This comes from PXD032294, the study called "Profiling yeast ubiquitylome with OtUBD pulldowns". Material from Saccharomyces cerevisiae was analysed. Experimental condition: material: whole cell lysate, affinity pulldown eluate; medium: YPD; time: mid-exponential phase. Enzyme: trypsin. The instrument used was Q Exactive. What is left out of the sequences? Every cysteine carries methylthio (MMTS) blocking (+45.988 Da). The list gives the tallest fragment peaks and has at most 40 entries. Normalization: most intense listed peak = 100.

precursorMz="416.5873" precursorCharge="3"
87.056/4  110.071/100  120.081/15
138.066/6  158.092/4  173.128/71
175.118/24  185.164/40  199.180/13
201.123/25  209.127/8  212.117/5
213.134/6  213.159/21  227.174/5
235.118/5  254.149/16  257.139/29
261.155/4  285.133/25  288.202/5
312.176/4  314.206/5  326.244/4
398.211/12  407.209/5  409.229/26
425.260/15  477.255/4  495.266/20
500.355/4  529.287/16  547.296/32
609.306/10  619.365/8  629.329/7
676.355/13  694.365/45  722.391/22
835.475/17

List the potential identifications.
SILVIINPHGGK (0.99)

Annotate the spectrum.
261.155 y3; 398.211 y4; 495.266 y5; 609.306 y6; 722.391 y7; 835.475 y8; 201.123 b2; 314.206 b3; 173.128 a2; 185.164 LV-CO internal; 199.180 IL-CO internal; 213.159 LV internal; 227.174 IL internal; 235.118 PH internal; 326.244 ILV internal; 87.056 imm(N); 110.071 imm(H)

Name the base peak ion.
The signal at m/z 110.071 is annotated imm(H): the immonium ion of histidine.

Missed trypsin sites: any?
Zero missed sites.

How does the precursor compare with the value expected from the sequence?
Calculated m/z: 416.5872; error: +0.3 ppm.

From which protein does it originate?
Sphingoid long chain base kinase 4 (LCB4, Q12246), residues 228 to 239.